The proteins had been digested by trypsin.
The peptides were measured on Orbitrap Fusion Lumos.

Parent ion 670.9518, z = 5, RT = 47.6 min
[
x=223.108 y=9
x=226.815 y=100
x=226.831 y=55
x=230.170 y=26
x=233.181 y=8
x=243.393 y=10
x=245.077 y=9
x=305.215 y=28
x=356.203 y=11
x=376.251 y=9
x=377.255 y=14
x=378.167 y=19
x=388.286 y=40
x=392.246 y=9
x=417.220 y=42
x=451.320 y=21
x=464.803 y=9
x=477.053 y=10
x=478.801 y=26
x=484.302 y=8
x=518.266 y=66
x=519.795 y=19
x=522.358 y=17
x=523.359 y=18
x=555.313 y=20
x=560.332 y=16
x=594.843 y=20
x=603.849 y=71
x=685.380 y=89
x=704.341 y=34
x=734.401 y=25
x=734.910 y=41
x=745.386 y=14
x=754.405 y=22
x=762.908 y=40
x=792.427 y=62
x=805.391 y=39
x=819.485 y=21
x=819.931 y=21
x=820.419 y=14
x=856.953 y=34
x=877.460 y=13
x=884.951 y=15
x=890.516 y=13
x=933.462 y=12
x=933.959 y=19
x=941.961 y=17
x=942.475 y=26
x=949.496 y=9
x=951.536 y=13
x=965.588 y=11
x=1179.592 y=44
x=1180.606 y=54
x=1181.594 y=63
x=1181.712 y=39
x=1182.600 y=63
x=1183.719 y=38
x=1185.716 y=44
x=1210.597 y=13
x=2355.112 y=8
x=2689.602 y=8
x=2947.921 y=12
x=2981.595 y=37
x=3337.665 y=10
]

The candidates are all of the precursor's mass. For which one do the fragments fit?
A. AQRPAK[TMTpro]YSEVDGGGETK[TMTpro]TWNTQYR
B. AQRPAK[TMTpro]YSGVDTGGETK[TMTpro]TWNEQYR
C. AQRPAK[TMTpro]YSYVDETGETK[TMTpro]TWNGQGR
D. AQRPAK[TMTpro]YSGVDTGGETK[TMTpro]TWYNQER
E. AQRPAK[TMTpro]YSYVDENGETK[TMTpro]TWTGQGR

E (AQRPAK[TMTpro]YSYVDENGETK[TMTpro]TWTGQGR).

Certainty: 99%
Annotated peaks:
- 245.077: internal DE
- 305.215: tag ion
- 356.203: b3
- 378.167: internal YVD
- 417.220: y4
- 478.801: b6^2
- 518.266: y5
- 560.332: b7^2
- 594.843: b8-18^2
- 603.849: b8^2
- 685.380: b9^2
- 704.341: y6
- 734.401: y10^2
- 734.910: b10^2
- 762.908: y11^2
- 792.427: b11^2
- 805.391: y7
- 819.931: y12^2
- 856.953: b12^2
- 933.462: b14-18^2
- 933.959: b14-17^2
- 941.961: y14^2
- 942.475: b14^2